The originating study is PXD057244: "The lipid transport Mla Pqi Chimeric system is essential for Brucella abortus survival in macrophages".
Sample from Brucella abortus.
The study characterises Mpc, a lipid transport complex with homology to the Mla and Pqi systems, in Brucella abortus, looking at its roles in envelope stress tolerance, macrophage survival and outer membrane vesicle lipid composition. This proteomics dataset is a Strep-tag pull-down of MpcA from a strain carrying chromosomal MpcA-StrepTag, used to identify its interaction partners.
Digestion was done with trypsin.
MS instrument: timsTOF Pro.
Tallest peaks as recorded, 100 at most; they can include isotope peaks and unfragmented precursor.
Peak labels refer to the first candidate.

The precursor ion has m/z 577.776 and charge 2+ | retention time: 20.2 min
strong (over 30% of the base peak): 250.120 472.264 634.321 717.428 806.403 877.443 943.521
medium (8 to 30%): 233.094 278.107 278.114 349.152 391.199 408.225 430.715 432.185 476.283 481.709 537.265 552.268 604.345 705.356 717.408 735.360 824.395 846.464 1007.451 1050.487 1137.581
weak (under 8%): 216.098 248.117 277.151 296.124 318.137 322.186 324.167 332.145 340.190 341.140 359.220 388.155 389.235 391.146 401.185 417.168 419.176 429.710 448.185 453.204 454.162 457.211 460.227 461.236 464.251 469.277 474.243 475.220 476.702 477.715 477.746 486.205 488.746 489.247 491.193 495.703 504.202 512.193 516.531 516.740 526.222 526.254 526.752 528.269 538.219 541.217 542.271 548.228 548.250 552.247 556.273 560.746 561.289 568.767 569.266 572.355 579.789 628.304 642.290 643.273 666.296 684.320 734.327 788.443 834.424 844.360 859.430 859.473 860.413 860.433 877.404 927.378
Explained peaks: 250.12 is a2, 277.15 is y2-NH3, 278.11 is b2, 349.15 is b3, 391.20 is y3-NH3, 408.23 is y3, 430.72 is y8-NH3^2+, 432.19 is b4-H2O, 537.27 is y4, 634.32 is y5, 705.36 is y6, 806.40 is y7, 859.43 is y8-H2O, 860.41 is y8-NH3, 860.43 is y8-H2O isotope, 877.44 is y8
Assignment: NYATAPENFK
Estimated confidence: 99%
PTMs: none
Molecular formula: C52H75N13O17
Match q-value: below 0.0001
Protein match: ABC transporter extracellular solute binding protein (BruAb2_1043, F8WJR5)
Protein positions: 313-322
Observed mass: 1153.537 Da